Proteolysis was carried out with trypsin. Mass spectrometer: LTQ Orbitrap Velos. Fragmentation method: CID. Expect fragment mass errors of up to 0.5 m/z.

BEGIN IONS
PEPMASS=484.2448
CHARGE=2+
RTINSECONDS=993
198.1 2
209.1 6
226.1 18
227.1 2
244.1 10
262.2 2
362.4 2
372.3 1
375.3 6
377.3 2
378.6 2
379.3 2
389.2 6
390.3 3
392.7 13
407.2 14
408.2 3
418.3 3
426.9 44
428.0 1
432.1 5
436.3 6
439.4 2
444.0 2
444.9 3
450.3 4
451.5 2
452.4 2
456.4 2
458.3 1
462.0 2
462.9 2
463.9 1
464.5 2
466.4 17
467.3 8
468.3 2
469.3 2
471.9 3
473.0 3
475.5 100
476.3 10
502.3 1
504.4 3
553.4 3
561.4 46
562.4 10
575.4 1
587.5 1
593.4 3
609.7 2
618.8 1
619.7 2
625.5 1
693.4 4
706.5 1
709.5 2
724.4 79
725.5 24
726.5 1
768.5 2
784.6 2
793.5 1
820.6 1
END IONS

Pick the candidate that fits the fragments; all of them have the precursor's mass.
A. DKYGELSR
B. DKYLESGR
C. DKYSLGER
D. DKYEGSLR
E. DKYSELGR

Final answer: A, DKYGELSR. Matched b and y ions per candidate: 13 for A, 7 for B, 7 for C, 10 for D and 7 for E.

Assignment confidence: high, 99%
What each peak is:
b2-H2O	226.1
b2	244.1
y3	375.3
b3-H2O	389.2
b3	407.2
b3 13C	408.2
y7(2+)	426.9
a4	436.3
prec-H2O(2+)	475.5
y4	504.4
y5	561.4
y5 13C	562.4
b5	593.4
y6	724.4
y6 13C	725.5